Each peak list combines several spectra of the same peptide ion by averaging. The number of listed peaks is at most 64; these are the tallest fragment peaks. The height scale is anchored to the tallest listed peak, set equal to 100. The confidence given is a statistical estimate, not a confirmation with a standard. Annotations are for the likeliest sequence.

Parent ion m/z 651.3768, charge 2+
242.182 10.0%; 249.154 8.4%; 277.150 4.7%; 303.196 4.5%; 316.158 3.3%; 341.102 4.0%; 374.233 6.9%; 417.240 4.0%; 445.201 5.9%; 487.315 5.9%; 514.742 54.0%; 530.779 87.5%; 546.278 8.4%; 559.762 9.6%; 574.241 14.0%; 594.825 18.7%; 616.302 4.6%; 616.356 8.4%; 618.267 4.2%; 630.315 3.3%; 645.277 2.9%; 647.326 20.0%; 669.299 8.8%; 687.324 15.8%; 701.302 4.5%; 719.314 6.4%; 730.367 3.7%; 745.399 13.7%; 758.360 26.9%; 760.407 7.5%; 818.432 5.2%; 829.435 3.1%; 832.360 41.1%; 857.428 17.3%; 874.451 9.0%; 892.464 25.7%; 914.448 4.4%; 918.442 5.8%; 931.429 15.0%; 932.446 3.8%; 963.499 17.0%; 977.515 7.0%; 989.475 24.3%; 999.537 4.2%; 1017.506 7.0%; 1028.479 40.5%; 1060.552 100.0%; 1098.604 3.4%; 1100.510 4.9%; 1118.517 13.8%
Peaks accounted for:
- y3 +VGK, 303.20
- y4 +A, 374.23
- y5 +I, 487.32
- y6 +E, 616.36
- y7 +E, 745.40
- y8 +F, 892.46
- y9 +A, 963.50
- y10 +P, 1060.55
- y10++, 530.78
- y11++ +K, 594.83
- b2 +LK, 242.18
- b9, 999.54
- b10 +V, 1098.60
- y8-H2O, 874.45
- int(PAF), 316.16
- int(PAFE), 445.20
- int(PAFEE), 574.24
- int(PAFEEI), 687.32
Putative peptide: LKPAFEEIAVGK
Certainty: 99%
Alternatives: none in contention
Modified residues: none; Elemental formula: C61H100N14O17; Monoisotopic mass: 1300.7391 Da; Share of listed intensity explained: 48%; Bond coverage: 10 of 11; Residues whose order the peaks leave open: G11-K12

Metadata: Material from Zea mays was analysed. For these spectra the fragmentation method was CID.